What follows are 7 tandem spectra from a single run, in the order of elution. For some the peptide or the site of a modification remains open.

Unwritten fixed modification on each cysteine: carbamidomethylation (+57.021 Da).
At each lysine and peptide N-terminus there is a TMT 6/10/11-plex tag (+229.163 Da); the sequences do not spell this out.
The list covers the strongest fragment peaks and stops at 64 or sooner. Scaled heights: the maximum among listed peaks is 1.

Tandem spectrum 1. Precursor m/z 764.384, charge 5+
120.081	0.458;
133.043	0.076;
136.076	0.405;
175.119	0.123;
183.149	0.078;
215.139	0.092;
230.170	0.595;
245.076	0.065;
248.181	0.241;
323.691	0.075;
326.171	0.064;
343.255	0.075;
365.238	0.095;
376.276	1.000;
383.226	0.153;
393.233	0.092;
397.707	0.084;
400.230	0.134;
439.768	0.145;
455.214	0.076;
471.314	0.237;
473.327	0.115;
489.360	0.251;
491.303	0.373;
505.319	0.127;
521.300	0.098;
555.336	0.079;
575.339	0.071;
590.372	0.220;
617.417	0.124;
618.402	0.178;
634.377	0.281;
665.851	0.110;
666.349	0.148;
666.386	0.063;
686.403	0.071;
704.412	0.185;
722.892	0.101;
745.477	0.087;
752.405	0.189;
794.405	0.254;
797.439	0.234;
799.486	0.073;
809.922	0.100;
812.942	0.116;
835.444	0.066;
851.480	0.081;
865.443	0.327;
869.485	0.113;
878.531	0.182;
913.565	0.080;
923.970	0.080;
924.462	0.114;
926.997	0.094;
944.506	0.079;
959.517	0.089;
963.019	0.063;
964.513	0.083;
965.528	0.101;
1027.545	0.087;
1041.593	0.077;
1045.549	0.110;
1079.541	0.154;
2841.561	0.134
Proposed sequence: LQYYFTLLEN[Deamidated]CGCADLGNCAIKPETHIR isolated at M+2 0.80; else LQYYFTLLENCGCADLGNCAIKPETHIR isolated at M+3 0.10
Protein match: NBAS subunit of NRZ tethering complex (NBAS, A2RRP1)
Ions assigned (first sequence):
175.119  y1
752.405  y6
555.336  y7^2
812.942  y12^2
869.485  y13^2
926.997  y14^2
924.462  y22^3
343.255  b1
471.314  b2
634.377  b3
797.439  b4
944.506  b5
1045.549  b6
1027.545  b6-18
120.081  F immonium
133.043  C(cam) immonium
136.076  Y immonium
230.170  whole tag

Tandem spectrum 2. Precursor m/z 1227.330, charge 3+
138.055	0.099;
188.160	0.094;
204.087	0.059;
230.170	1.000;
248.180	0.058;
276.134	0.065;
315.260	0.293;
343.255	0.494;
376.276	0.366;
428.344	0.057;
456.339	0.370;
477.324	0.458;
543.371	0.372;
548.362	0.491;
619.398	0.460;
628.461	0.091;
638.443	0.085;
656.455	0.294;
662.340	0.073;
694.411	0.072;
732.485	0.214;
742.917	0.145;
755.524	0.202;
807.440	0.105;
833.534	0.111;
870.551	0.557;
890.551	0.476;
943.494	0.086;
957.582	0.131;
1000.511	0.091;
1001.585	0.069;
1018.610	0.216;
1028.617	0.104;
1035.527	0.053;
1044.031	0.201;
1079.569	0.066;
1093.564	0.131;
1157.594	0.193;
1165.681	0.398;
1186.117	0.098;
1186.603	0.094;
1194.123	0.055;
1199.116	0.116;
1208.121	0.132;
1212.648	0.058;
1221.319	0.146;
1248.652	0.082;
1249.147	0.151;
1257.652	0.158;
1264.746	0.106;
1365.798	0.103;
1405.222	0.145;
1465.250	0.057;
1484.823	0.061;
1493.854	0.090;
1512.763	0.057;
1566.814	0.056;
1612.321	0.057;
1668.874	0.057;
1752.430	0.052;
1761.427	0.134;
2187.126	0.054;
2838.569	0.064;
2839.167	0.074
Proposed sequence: LLSLVDSAGQRDETGNNSVQTVFQGTLAATK isolated at M+1 0.99
Cleavages seen: 25 of 30
Protein match: E3 ubiquitin-protein ligase RNF213 (RNF213, Q63HN8)
Ions assigned:
376.276  y1
477.324  y2
548.362  y3
619.398  y4
732.485  y5
833.534  y6
890.551  y7
1018.610  y8
1165.681  y9
1264.746  y10
1365.798  y11
1493.854  y12
1405.222  y25^2
1612.321  y29^2
1668.874  y30^2
343.255  b1
456.339  b2
543.371  b3
656.455  b4
755.524  b5
870.551  b6
957.582  b7
1028.617  b8
1484.823  b12
742.917  b12^2
807.440  b13^2
943.494  b16^2
1000.511  b17^2
1044.031  b18^2
1093.564  b19^2
1157.594  b20^2
1208.121  b21^2
1257.652  b22^2
1001.585  y8-17
638.443  b4-18
1035.527  b18-17^2
1199.116  b21-18^2
1248.652  b22-18^2
1249.147  b22-17^2
1465.250  b26-18^2
315.260  a1
428.344  a2
628.461  a4
1221.319  precursor-17^3
276.134  int FQ
230.170  whole tag

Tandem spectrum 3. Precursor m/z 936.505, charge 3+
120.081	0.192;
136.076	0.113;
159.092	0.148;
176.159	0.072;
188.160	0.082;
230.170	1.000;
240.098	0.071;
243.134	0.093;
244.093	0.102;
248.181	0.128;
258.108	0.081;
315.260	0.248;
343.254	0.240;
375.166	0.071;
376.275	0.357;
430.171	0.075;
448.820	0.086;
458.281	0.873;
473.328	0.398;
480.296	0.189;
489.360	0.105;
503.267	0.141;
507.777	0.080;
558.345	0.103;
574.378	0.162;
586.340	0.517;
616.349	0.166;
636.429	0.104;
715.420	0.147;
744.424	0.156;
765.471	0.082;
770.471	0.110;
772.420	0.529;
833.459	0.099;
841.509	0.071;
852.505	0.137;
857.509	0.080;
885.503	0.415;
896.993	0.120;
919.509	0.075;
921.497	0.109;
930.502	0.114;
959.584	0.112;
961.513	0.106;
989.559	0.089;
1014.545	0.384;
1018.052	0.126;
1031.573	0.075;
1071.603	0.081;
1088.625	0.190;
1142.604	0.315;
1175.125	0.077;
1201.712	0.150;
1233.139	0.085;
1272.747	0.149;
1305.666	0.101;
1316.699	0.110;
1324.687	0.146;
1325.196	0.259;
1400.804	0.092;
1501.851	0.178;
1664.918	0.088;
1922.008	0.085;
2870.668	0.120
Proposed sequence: IDQWLEQYTQAIETAGRTPK isolated at M+1 0.90
Cleavages seen: 16 of 19
Protein match: Lymphocyte-specific protein 1 (LSP1, P33241)
Ions assigned:
376.275  y1
473.328  y2
574.378  y3
959.584  y7
480.296  y7^2
1088.625  y8
1201.712  y9
1272.747  y10
1400.804  y11
1501.851  y12
1664.918  y13
896.993  y14^2
1922.008  y15
961.513  y15^2
1018.052  y16^2
1175.125  y18^2
343.254  b1
458.281  b2
586.340  b3
772.420  b4
885.503  b5
1014.545  b6
1142.604  b7
1305.666  b8
770.471  y5-17
841.509  y6-17
1071.603  y8-17
315.260  a1
558.345  a3
744.424  a4
857.509  a5
930.502  precursor-17^3
240.098  int EQ-18
243.134  int LE
244.093  int DQ
258.108  int EQ
430.171  int DQW
136.076  Y immonium
159.092  W immonium
230.170  whole tag

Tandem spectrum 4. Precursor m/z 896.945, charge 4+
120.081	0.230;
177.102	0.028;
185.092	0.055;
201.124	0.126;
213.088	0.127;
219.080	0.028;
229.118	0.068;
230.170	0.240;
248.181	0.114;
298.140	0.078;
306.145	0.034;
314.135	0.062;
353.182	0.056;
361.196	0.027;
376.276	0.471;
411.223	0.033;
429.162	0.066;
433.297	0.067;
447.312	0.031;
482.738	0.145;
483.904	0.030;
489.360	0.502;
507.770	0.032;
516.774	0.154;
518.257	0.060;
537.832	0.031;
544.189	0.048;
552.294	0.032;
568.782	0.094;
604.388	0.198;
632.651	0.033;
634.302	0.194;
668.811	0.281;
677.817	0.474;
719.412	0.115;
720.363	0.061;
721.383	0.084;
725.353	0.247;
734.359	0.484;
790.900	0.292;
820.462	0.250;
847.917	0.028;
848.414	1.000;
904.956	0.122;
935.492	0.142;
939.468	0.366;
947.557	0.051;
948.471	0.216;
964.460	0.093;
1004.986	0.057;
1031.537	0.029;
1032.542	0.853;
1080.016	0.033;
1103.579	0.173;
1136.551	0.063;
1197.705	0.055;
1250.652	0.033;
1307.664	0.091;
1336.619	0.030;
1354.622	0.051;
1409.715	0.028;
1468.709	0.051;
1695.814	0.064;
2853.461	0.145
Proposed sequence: YRGDQDATMSILDISM[Oxidation]MTGFAPDTDDLK isolated at M+3 0.45; else YRGDQDATMSILDISMM[Oxidation]TGFAPDTDDLK isolated at M+3 0.45
Protein match: Complement C3 (C3, P01024)
Ions assigned (first sequence):
376.276  y1
489.360  y2
604.388  y3
719.412  y4
820.462  y5
935.492  y6
1032.542  y7
516.774  y7^2
1103.579  y8
552.294  y8^2
1250.652  y9
1307.664  y10
721.383  b4
361.196  b4^2
964.460  b6
482.738  b6^2
518.257  b7^2
1136.551  b8
568.782  b8^2
634.302  b9^2
1354.622  b10
677.817  b10^2
734.359  b11^2
790.900  b12^2
1695.814  b13
848.414  b13^2
904.956  b14^2
948.471  b15^2
507.770  y7-18^2
1336.619  b10-18
668.811  b10-18^2
725.353  b11-18^2
939.468  b15-18^2
185.092  int PD-28
201.124  int SI
213.088  int PD
219.080  int MS
229.118  int LD
306.145  int TGF
314.135  int PDT
429.162  int PDTD
544.189  int PDTDD
120.081  F immonium
230.170  whole tag

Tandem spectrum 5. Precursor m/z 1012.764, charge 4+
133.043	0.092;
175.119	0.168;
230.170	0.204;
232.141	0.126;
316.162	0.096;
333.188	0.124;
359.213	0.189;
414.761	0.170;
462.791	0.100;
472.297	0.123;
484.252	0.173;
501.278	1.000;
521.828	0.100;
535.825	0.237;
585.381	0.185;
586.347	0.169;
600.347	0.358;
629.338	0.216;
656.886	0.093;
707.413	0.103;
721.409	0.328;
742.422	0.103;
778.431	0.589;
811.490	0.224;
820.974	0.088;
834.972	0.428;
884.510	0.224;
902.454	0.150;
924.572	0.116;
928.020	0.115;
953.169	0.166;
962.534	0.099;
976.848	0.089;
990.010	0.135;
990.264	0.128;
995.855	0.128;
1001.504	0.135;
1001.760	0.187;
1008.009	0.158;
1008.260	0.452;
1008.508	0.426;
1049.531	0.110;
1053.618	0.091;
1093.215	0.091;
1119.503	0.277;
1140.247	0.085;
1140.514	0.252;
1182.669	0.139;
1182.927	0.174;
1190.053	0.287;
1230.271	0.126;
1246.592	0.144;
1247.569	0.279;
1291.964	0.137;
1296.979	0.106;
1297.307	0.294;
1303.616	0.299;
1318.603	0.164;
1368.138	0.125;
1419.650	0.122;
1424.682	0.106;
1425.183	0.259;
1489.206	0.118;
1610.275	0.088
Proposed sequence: ELLSRLEELENLVSSLREQCTAGAGCCLQPATGR isolated at M+1 0.99
Cleavages seen: 25 of 33
Protein match: Tenascin (TNC, P24821)
Ions assigned:
175.119  y1
232.141  y2
333.188  y3
501.278  y5
629.338  y6
742.422  y7
902.454  y8
1119.503  y10
1247.569  y12
1318.603  y13
1419.650  y14
1140.514  y21^2
1190.053  y22^2
1246.592  y23^2
1303.616  y24^2
1368.138  y25^2
1424.682  y26^2
1489.206  y27^2
1610.275  y29^2
1230.271  y33^3
359.213  b1
472.297  b2
585.381  b3
414.761  b5^2
535.825  b7^2
600.347  b8^2
656.886  b9^2
721.409  b10^2
778.431  b11^2
834.972  b12^2
884.510  b13^2
928.020  b14^2
953.169  b23^3
976.848  b24^3
995.855  b25^3
1140.247  b28^3
1182.927  b29^3
316.162  y3-17
484.252  y5-17
811.490  b5-17
924.572  b6-17
462.791  b6-17^2
1053.618  b7-17
962.534  b15-18^2
1008.009  precursor-18^4
1008.260  precursor-17^4
133.043  C(cam) immonium
230.170  whole tag
1008.508  precursor-17^4+i
1425.183  y26^2+i

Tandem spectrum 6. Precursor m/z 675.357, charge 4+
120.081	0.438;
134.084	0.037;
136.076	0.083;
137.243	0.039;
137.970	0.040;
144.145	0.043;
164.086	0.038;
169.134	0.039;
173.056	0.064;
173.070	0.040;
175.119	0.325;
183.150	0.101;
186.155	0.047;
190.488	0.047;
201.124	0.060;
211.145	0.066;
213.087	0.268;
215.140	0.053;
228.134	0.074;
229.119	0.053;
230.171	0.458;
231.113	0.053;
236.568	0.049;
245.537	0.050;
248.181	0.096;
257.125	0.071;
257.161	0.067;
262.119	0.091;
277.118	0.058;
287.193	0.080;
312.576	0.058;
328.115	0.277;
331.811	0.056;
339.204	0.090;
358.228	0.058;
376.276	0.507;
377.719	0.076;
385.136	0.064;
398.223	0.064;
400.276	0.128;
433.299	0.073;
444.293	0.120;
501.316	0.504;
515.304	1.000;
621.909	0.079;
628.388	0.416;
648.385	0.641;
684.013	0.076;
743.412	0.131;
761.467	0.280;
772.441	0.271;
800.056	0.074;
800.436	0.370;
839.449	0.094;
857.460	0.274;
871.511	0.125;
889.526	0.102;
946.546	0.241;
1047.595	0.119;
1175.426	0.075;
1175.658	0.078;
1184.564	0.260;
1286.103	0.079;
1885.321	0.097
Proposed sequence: GLDLN[Deamidated]GGPDDPLQQTGQLFGGLVR isolated at M+1 0.90
Cleavages seen: 17 of 23
Protein match: Band 3 anion transport protein (SLC4A1, P02730)
Ions assigned:
175.119  y1
444.293  y4
501.316  y5
648.385  y6
761.467  y7
889.526  y8
946.546  y9
1047.595  y10
1175.658  y11
287.193  b1
400.276  b2
515.304  b3
628.388  b4
743.412  b5
800.436  b6
857.460  b7
1184.564  b10
257.161  y2-17
839.449  b7-18
772.441  a6
173.056  int N[Deamidated]G
183.150  int PL-28
201.124  int LD-28
211.145  int PL
213.087  int PD
228.134  int GGL
229.119  int LD
257.125  int QQ
262.119  int FGG
328.115  int PDD
339.204  int PLQ
385.136  int GPDD
120.081  F immonium
230.171  whole tag

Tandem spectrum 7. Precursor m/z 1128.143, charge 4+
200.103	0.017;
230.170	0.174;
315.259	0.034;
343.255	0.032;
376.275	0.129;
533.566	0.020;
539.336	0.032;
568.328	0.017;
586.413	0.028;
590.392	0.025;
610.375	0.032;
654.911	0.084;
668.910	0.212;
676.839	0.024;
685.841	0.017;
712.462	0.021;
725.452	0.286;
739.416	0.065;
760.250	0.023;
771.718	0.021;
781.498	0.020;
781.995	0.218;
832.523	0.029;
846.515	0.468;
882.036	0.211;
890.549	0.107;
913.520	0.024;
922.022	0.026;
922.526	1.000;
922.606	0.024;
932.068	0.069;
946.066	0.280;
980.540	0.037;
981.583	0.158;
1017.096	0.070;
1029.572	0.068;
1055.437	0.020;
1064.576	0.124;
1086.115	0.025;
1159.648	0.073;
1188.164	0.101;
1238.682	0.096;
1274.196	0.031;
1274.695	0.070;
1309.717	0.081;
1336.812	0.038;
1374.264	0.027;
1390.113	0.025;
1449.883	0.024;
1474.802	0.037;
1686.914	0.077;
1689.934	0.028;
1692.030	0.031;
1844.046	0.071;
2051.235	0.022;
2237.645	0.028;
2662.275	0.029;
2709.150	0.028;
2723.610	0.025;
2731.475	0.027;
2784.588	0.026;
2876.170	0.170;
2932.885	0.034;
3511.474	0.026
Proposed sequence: IGLVRPGTALELLEAQAATGFIVDPVSNLRLPVEEAYK isolated at M+1 0.99
Cleavages seen: 20 of 37
Protein match: Desmoplakin (DSP, P15924)
Ions assigned:
376.275  y1
539.336  y2
610.375  y3
739.416  y4
1064.576  y7
1844.046  y14
922.526  y14^2
1029.572  y16^2
1086.115  y17^2
1159.648  y18^2
1188.164  y19^2
1238.682  y20^2
1274.196  y21^2
1309.717  y22^2
343.255  b1
922.606  b7
1336.812  b11
668.910  b11^2
1449.883  b12
725.452  b12^2
781.995  b13^2
1692.030  b14
846.515  b14^2
882.036  b15^2
946.066  b16^2
981.583  b17^2
1017.096  b18^2
913.520  y14-18^2
315.259  a1
200.103  int AQ
230.170  whole tag
1274.695  y21^2+i

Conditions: The sample comes from Homo sapiens. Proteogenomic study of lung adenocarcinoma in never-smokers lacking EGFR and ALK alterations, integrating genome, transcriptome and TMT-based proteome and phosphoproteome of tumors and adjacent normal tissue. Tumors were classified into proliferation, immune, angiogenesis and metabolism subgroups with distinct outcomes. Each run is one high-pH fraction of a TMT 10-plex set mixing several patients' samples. Recorded for this sample: material: lung tissue; clinical group: never-smoker lung adenocarcinoma without EGFR or ALK alteration; extract: tryptic peptides, high-pH reversed-phase fraction, global proteome; fraction: 18. The proteins had been digested by trypsin. Measured on Q Exactive (HCD).